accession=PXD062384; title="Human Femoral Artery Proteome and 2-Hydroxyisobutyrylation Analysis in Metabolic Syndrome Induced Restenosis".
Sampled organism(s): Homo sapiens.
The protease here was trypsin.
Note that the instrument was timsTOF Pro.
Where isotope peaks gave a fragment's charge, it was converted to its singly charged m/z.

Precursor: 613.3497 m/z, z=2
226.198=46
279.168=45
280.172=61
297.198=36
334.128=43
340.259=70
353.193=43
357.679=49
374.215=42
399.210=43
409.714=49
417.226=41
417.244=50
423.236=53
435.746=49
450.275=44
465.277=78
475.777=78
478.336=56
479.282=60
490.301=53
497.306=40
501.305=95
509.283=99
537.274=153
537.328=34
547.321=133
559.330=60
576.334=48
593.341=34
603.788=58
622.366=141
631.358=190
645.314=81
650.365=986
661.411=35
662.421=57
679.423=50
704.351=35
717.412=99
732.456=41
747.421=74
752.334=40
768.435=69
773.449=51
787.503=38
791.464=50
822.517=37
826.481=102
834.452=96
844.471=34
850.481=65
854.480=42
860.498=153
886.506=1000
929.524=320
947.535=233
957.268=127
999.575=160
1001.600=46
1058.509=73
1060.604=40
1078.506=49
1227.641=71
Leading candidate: NAITHLPLSIF (near certain, 99%)
PTMs: none; Formula: C58H92N14O15; Error: -1.5 ppm; Intensity explained: 41%; Protein match: Carboxypeptidase N subunit 2 (CPN2, P22792); Location: 251-261; Protein's organism: Homo sapiens; Observed mass: 1224.685 Da; Order not fixed by the main ion series: N1-T4
Peaks accounted for: b6 = 650.365, b9-H2O = 929.524, b9 = 947.535, b5 = 537.274, b8 = 860.498, a6 = 622.366, y10-H2O++ = 547.321, y7 = 826.481, a5 = 509.283, b7 = 747.421, y4 = 479.282, int(AITH) = 423.236, y5 = 576.334, y2 = 279.168, b7++ = 374.215, b10 = 1060.604